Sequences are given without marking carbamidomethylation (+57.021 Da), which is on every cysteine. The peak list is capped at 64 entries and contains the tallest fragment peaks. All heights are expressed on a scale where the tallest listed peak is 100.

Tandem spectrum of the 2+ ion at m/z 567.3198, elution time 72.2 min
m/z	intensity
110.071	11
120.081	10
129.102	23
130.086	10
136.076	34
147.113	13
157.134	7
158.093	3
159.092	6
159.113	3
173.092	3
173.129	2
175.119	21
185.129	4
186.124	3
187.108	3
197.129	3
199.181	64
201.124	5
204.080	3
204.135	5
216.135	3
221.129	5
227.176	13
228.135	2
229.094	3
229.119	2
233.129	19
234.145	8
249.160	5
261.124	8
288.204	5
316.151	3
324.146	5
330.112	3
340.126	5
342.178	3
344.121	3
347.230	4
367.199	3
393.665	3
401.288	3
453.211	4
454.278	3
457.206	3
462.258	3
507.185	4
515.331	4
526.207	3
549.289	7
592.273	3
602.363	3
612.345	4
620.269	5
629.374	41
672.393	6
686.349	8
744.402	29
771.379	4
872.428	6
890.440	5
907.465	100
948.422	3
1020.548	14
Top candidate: IIYDNNLIR, 99%
Chemical formula: C51H84N14O15 | Theoretical neutral mass: 1132.6241 Da | Mass error: +0.9 ppm | Bond coverage: 8 of 8 | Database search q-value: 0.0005 | Protein's organism: Fusobacterium nucleatum | Measured neutral mass: 1132.625 Da | Stretches of unproven order: none
Peaks accounted for:
136.076 → Imm-Y
158.093 → y1-NH3
175.119 → y1
199.181 → a2
227.176 → b2
228.135 → int. NL
229.094 → int. NN
288.204 → y2
342.178 → int. NNL
344.121 → int. DNN
401.288 → y3
457.206 → int. DNNL
507.185 → int. YDNN
515.331 → y4
612.345 → y5-NH3
629.374 → y5
744.402 → y6
890.440 → y7-NH3
907.465 → y7
1020.548 → y8

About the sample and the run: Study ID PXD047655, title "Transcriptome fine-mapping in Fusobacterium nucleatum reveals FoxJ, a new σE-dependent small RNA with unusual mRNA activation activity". The sample was sourced from Fusobacterium nucleatum subsp. nucleatum ATCC 23726. For digestion, trypsin was used. Instrument: Orbitrap Fusion; fragmentation: HCD.